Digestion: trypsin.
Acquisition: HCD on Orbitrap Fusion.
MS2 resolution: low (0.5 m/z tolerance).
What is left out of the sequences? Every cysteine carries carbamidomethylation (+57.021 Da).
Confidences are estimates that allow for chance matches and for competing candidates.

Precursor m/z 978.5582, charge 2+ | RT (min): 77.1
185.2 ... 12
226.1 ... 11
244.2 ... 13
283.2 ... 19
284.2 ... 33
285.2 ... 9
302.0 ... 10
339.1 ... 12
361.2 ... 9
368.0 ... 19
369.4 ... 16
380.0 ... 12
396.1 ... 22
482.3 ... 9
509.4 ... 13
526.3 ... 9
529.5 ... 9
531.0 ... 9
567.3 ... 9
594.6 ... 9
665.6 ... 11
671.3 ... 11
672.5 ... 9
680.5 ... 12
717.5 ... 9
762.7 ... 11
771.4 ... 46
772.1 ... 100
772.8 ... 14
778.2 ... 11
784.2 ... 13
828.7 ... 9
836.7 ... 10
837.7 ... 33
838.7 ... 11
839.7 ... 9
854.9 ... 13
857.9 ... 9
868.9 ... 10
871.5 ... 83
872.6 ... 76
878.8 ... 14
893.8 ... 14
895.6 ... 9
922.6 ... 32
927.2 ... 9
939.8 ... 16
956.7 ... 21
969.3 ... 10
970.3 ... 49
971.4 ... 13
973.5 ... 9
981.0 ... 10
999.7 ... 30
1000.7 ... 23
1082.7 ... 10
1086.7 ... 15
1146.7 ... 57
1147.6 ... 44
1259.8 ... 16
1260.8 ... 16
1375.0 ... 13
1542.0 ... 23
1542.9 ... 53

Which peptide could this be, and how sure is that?
#1 IGIMPANIFKPGSVGIVSR (near certain, 99%)

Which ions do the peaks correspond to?
871.5 y9; 1146.7 y11; 771.4 y15 2+; 1147.6 y11 iso1; 284.2 b3; 999.7 y10; 1542.0 y15; 1000.7 y10 iso1; 1259.8 y12; 1260.8 y12 iso1; 893.8 y17 2+; 244.2 y2-H2O; 680.5 b7-NH3; 762.7 y15-H2O 2+; 361.2 y3; 717.5 y7

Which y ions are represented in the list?
y3, y7, y9, y10, y11, y12, y15 and y17.